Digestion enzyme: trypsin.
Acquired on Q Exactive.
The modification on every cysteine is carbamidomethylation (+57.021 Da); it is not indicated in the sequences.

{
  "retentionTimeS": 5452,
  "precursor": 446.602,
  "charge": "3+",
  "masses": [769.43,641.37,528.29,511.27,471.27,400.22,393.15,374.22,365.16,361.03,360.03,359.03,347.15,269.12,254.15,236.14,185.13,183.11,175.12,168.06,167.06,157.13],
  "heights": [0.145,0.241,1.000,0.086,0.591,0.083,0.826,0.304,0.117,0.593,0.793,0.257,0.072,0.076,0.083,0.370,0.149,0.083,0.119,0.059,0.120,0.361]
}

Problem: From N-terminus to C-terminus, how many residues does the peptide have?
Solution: It has 14 residues.

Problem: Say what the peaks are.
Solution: 528.29 = y5; 471.27 = y4; 236.14 = y4²⁺; 157.13 = a2; 374.22 = y3; 641.37 = y6; 185.13 = b2; 769.43 = y8; 175.12 = y1; 511.27 = y5-NH3

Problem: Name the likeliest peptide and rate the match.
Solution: ALISALGALGPAQR (confidence 99%)

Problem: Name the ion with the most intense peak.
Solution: The ion observed at m/z 528.29 is y5. It represents the last 5 residues (GPAQR), charge 1+.

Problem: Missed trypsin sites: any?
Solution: None were missed.

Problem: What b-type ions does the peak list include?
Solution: b2.